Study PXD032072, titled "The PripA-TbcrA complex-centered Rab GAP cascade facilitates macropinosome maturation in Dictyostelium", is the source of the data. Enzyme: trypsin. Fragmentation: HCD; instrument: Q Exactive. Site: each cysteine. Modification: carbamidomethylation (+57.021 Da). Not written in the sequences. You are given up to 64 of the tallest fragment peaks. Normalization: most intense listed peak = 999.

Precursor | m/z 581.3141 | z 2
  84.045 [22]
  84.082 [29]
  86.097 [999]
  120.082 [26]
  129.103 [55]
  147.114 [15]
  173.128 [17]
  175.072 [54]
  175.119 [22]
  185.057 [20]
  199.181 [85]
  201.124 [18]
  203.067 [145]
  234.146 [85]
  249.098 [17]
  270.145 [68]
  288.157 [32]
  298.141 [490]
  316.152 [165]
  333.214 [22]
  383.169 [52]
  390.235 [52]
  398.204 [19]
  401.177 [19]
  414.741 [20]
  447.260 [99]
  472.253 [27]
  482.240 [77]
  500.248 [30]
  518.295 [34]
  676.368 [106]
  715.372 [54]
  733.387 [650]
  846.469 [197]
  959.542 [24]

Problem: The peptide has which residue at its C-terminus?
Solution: Lysine, written K.

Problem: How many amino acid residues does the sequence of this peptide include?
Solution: It contains 13 residues.

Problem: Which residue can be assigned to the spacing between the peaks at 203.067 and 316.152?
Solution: The step is 113.085; leucine or isoleucine (L/I) has residue mass 113.084 and matches it.

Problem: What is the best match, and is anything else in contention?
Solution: {"DSLIGGTAGGVSK": "99%"}

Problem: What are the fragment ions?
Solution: [(147.114, "y1"), (234.146, "y2"), (333.214, "y3"), (390.235, "y4"), (447.260, "y5"), (518.295, "y6"), (676.368, "y8"), (733.387, "y9"), (846.469, "y10"), (959.542, "y11"), (203.067, "b2"), (316.152, "b3"), (715.372, "b8"), (129.103, "y1-18"), (185.057, "b2-18"), (298.141, "b3-18"), (175.072, "a2"), (288.157, "a3"), (173.128, "int(SL-28)"), (201.124, "int(SL)"), (84.082, "Imm-K-17"), (86.097, "Imm-L/I")]

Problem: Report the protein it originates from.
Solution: Mitochondrial substrate carrier family protein ancA (ancA, O97470), residues 15 to 27.

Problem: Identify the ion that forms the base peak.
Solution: m/z 86.097 is Imm-L/I: the immonium ion of leucine or isoleucine.

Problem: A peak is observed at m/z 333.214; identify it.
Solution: m/z 333.214, ion y3, the last 3 residues (VSK), charge 1+.